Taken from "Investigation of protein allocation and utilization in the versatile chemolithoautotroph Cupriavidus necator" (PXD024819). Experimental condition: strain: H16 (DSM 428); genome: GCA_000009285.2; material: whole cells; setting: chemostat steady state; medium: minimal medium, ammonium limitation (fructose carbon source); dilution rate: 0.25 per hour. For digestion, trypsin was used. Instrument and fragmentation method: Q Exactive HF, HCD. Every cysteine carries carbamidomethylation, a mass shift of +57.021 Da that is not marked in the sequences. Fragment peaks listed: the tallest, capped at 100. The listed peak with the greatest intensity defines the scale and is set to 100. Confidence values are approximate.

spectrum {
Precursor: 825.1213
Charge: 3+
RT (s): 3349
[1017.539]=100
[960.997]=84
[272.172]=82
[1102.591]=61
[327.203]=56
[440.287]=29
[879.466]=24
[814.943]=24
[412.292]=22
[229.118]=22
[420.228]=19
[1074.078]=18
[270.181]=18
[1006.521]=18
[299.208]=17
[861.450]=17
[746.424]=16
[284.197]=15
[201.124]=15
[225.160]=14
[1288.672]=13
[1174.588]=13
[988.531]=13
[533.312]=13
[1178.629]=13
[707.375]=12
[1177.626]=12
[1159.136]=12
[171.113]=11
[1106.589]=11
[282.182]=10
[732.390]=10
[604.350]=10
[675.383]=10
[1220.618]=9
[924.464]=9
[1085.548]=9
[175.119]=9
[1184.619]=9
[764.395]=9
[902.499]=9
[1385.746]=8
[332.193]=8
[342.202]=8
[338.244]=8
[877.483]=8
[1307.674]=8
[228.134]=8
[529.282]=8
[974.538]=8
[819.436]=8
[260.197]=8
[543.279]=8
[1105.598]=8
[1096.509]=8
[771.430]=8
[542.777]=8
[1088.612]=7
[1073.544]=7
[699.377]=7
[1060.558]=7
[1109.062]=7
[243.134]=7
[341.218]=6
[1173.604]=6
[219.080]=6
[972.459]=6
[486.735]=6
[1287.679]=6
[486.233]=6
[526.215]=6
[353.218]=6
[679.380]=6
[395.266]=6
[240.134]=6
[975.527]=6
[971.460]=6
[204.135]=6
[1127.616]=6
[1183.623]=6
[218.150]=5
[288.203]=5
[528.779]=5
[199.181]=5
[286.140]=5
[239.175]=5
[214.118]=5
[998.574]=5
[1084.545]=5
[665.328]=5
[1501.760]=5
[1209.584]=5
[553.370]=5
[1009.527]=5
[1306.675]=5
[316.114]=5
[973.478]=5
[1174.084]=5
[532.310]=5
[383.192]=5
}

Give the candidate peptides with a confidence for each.
1. GVIGIIYESRPNVTIDAAALCLK: 99%

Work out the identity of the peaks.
[(171.113, "int(IG)"), (201.124, "int(VT)"), (214.118, "int(NV)"), (229.118, "int(ID)"), (260.197, "y(2)"), (270.181, "b(3)"), (284.197, "int(IGI)"), (299.208, "a(4)"), (327.203, "b(4)"), (412.292, "a(5)"), (420.228, "y(3)"), (440.287, "b(5)"), (533.312, "y(4)"), (553.370, "b(6)"), (604.350, "y(5)"), (675.383, "y(6)"), (746.424, "y(7)"), (771.430, "y(14)(2+)"), (814.943, "y(15)(2+)"), (861.450, "y(8)"), (879.466, "y(16)(2+)"), (960.997, "y(17)(2+)"), (974.538, "y(9)"), (1017.539, "y(18)(2+)"), (1074.078, "y(19)(2+)"), (1088.612, "b(10)"), (1102.591, "y(20)(2+)"), (1159.136, "y(21)(2+)"), (1385.746, "y(13)")]

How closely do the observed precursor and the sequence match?
Calculation gives m/z 825.1210, hence an error of +0.4 ppm.